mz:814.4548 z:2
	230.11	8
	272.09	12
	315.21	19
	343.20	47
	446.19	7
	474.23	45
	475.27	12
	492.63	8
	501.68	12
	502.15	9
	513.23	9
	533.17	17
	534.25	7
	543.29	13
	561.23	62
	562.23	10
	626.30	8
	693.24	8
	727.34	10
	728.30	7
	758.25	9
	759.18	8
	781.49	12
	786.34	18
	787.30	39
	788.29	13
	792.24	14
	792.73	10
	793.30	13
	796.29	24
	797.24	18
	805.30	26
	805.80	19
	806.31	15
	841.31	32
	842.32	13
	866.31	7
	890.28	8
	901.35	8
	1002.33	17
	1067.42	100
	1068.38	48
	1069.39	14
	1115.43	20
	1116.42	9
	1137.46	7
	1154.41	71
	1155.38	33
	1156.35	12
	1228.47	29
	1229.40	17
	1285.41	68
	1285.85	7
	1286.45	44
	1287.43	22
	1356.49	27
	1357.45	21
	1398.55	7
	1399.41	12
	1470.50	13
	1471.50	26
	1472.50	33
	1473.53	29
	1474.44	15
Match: (+229.16)-LMSPENTLLQPR
ID confidence: 99%
Chemical formula: C68[13C]4H123N18[15N]O21S
Monoisotopic mass: 1626.8966 Da
Mass error: -1.0 ppm
Share of listed intensity explained: 65%
Bonds covered: 9 of 11
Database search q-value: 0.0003
Precursor neutral mass: 1626.895 Da
Order not fixed by the main ion series: P4-E5, P11-R12
Assigned peaks:
	230.11	8 ?
	272.09	12 y2
	315.21	19 a1
	343.20	47 b1
	446.19	7 a2
	474.23	45 b2
	475.27	12 b2 13C
	492.63	8 ?
	501.68	12 ?
	502.15	9 ?
	513.23	9 y4
	533.17	17 a3
	534.25	7 ?
	543.29	13 b3-H2O
	561.23	62 b3
	562.23	10 b3 13C
	626.30	8 y5
	693.24	8 ?
	727.34	10 y6
	728.30	7 ?
	758.25	9 ?
	759.18	8 ?
	781.49	12 ?
	786.34	18 ?
	787.30	39 b5
	788.29	13 b5 13C
	792.24	14 ?
	792.73	10 ?
	793.30	13 ?
	796.29	24 ?
	797.24	18 ?
	805.30	26 parent-H2O^2
	805.80	19 ?
	806.31	15 ?
	841.31	32 y7
	842.32	13 y7 13C
	866.31	7 ?
	890.28	8 ?
	901.35	8 b6
	1002.33	17 b7
	1067.42	100 y9
	1068.38	48 y9 13C
	1069.39	14 ?
	1115.43	20 b8
	1116.42	9 b8 13C
	1137.46	7 y10-NH3
	1154.41	71 y10
	1155.38	33 y10 13C
	1156.35	12 ?
	1228.47	29 b9
	1229.40	17 b9 13C
	1285.41	68 y11
	1285.85	7 ?
	1286.45	44 ?
	1287.43	22 ?
	1356.49	27 b10
	1357.45	21 b10 13C
	1398.55	7 ?
	1399.41	12 ?
	1470.50	13 ?
	1471.50	26 ?
	1472.50	33 ?
	1473.53	29 ?
	1474.44	15 ?

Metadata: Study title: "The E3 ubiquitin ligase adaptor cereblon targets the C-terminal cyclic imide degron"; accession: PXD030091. The study covers Homo sapiens and Bos taurus. The sample: strain: MM.1S; material: cultured cells; extract: tryptic peptides, high-pH reversed-phase fraction; fraction: 14. The digestion used trypsin. Instrument = Orbitrap Fusion Lumos; fragmentation = CID. MS2 resolution: low (0.5 m/z tolerance).